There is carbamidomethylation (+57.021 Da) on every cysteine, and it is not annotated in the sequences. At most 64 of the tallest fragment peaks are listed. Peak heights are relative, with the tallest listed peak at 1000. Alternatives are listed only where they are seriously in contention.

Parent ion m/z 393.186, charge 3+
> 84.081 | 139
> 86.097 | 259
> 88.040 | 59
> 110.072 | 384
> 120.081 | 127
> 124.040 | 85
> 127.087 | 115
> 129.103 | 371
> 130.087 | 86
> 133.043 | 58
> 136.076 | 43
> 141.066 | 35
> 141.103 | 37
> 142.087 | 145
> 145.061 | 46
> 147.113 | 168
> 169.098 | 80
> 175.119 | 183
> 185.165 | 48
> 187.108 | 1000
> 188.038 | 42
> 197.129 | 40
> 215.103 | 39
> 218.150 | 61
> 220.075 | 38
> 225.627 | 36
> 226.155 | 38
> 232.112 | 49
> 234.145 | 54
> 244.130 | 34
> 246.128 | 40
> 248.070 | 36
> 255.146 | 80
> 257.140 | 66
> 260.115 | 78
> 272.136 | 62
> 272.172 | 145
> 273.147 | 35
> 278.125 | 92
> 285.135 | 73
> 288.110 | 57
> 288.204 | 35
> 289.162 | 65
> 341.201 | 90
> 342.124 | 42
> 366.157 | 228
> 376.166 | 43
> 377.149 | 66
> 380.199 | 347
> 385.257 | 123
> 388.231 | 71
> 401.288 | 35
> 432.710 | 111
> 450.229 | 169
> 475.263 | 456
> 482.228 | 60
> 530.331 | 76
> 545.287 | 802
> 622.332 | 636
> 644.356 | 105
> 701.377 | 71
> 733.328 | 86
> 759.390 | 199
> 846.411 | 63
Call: DVGM(ox)HFSVNR, probability 99%
Modifications: oxidation on M4
Molecular formula: C49H76N16O16S
Cleavages seen: 7 of 9
Measured neutral mass: 1176.536 Da
Residues whose order the peaks leave open: D1-V2, G3-M4
Interpreted peaks: y1 +R 175.119 | y2 +N 289.162 | y3 +V 388.231 | y4 +S 475.263 | y5 +F 622.332 | y6 +H 759.390 | y6 2+ 380.199 | y8 2+ +GM(ox) 482.228 | b2 +DV 215.103 | y2-NH3 272.136 | y8-CH4SO 2+ 450.229 | a1 88.040 | a2 187.108 | a3 244.130 | internal-HF-CO 257.140 | internal-HF 285.135 | internal-GM(ox)H 342.124 | H immonium 110.072 | F immonium 120.081

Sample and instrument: The biological material was derived from Borreliella burgdorferi. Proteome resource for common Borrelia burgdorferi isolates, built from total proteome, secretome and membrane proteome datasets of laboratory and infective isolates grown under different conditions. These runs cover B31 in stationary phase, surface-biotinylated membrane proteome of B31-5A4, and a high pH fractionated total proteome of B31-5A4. The sample: run type: fraction series; strain: B31-5A4; extract: total proteome, high pH reversed-phase fractionation; fraction: fraction 14.